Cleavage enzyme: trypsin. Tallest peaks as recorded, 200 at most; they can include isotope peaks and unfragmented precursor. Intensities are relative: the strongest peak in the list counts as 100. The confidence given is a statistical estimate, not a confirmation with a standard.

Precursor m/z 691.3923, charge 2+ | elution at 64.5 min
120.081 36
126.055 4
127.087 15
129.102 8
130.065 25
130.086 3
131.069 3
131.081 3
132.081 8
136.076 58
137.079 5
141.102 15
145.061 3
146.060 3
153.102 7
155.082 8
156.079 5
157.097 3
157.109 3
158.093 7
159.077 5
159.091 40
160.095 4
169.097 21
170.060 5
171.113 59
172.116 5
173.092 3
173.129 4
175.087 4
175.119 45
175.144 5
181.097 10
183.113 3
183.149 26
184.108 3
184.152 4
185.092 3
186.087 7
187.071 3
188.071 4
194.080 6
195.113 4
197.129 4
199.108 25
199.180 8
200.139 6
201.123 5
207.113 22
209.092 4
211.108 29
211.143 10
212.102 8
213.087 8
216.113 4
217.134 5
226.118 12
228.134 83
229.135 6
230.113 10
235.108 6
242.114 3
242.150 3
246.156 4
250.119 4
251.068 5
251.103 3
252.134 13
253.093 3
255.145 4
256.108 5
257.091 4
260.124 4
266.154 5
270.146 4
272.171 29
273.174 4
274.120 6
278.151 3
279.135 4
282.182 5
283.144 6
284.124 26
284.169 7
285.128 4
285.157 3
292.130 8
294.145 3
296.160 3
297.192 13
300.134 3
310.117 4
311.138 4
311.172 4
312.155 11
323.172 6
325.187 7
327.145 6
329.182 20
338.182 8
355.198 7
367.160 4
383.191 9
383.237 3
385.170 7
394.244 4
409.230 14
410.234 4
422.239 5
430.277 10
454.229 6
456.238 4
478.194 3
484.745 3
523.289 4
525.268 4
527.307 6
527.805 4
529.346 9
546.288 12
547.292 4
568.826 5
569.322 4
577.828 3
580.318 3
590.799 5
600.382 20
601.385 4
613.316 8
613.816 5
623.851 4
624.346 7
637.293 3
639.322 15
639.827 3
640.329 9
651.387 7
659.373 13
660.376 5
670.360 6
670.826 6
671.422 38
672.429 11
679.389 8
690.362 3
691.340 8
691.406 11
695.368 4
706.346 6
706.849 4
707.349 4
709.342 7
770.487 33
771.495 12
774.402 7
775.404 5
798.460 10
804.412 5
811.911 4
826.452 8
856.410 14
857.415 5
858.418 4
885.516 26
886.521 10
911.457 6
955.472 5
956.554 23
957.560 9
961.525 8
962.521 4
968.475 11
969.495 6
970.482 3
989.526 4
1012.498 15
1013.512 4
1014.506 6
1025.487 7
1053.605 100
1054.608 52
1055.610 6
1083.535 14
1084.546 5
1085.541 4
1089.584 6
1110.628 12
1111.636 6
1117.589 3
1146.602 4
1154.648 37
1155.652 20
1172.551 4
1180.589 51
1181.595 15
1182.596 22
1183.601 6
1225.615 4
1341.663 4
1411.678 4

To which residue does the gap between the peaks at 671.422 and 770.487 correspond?
The distance between the peaks is 99.065, which fits the residue mass of valine (V), 99.068.

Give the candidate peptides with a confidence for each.
VQTPADVAAVALAR (prob. 99%)

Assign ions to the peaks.
157.109 y1-H2O | 158.093 y1-NH3 | 175.119 y1 | 200.139 a2 | 211.108 b2-NH3 | 228.134 b2 | 229.135 b2 isotope | 242.150 int. VAA | 246.156 y2 | 252.134 int. TPA-H2O | 270.146 int. TPA | 284.124 int. PAD | 285.128 int. PAD isotope | 311.172 b3-H2O | 312.155 b3-NH3 | 329.182 b3 | 383.191 int. PADV | 385.170 int. TPAD | 430.277 y4 | 454.229 int. PADVA | 525.268 int. PADVAA | 527.307 y11 2+ | 527.805 y11 2+ isotope | 529.346 y5 | 568.826 y12-H2O 2+ | 569.322 y12-H2O 2+ isotope | 577.828 y12 2+ | 600.382 y6 | 601.385 y6 isotope | 671.422 y7 | 672.429 y7 isotope | 770.487 y8 | 771.495 y8 isotope | 885.516 y9 | 886.521 y9 isotope | 956.554 y10 | 957.560 y10 isotope | 1053.605 y11 | 1054.608 y11 isotope | 1055.610 y11 2nd isotope | 1154.648 y12 | 1155.652 y12 isotope

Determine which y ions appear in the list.
y1, y2, y4, y5, y6, y7, y8, y9, y10, y11 and y12.

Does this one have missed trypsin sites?
No missed sites.

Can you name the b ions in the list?
b2 and b3.